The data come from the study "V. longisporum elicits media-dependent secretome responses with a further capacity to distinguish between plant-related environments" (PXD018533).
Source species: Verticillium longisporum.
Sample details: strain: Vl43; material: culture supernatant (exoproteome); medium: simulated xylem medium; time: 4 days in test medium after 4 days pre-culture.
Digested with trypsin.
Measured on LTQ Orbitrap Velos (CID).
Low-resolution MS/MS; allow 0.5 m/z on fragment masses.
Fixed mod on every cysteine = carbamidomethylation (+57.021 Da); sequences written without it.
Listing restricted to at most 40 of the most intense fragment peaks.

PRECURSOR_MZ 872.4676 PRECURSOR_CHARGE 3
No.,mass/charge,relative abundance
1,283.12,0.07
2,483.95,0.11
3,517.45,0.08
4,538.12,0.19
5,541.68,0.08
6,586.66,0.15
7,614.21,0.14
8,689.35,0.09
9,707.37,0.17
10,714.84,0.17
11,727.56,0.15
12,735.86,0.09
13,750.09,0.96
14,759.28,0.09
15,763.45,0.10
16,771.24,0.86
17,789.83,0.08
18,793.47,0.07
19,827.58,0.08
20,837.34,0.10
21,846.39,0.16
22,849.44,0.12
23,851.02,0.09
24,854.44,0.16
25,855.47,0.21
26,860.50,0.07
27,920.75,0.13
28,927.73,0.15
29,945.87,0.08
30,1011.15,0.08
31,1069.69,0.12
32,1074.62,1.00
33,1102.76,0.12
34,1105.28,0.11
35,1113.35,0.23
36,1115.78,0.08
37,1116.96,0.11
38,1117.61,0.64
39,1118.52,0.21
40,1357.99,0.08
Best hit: GYGIPFQGLAIPQAGAPLPELFSGSK
Probability: 60%
Other candidates: none of these - 40%
Labelled peaks: 1074.62 is y(10); 538.12 is y(10)++; 750.09 is y(15)++; 1113.35 is y(22)++; 763.45 is b(7); 1117.61 is b(11); 707.37 is b(14)++; 735.86 is b(15)++; 771.24 is b(16)++; 846.39 is y(8)-H2O; 1118.52 is b(11) iso1